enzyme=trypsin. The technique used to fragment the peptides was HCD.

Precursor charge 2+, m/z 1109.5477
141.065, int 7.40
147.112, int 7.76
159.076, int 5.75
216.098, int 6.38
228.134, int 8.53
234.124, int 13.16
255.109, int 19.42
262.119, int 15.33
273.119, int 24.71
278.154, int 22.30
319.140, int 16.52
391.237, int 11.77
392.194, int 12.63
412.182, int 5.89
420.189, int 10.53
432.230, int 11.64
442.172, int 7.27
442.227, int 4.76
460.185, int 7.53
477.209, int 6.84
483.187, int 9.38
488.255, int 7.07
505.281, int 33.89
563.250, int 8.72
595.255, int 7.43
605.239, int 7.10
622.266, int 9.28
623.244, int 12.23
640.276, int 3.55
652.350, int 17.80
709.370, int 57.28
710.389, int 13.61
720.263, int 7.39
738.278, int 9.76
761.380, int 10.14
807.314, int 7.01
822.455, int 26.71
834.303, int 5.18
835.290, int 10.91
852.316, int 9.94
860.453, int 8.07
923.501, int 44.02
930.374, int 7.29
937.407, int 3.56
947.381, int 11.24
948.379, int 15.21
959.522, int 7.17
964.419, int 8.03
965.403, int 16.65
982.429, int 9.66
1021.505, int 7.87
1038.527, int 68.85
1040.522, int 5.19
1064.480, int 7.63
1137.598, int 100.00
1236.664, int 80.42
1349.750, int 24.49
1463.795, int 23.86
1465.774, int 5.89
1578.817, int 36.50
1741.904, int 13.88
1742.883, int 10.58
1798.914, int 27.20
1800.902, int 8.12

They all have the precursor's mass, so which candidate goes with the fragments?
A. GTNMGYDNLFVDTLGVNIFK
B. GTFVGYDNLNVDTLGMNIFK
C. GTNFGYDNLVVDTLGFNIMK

(C)

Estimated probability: 99%
Identified fragments: 141.065 [b2-H2O+] | 147.112 [y1+] | 159.076 [b2+] | 216.098 [internal-TN] | 228.134 [internal-NL] | 234.124 [internal-NF-CO] | 255.109 [b3-H2O+] | 262.119 [internal-NF] | 273.119 [b3+] | 278.154 [y2+] | 319.140 [internal-NFG] | 391.237 [y3+] | 392.194 [a4+] | 420.189 [b4+] | 442.227 [internal-DNLV] | 460.185 [b5-NH3+] | 477.209 [b5+] | 483.187 [internal-FGYD] | 488.255 [y4-NH3+] | 505.281 [y4+] | 622.266 [b6-H2O+] | 623.244 [b6-NH3+] | 640.276 [b6+] | 652.350 [y5+] | 709.370 [y6+] | 738.278 [b7-NH3+] | 822.455 [y7+] | 852.316 [b8-NH3+] | 923.501 [y8+] | 964.419 [b9-H2O+] | 965.403 [b9-NH3+] | 982.429 [b9+] | 1021.505 [y9-NH3+] | 1038.527 [y9+] | 1137.598 [y10+] | 1236.664 [y11+] | 1349.750 [y12+] | 1463.795 [y13+] | 1578.817 [y14+] | 1798.914 [y16+]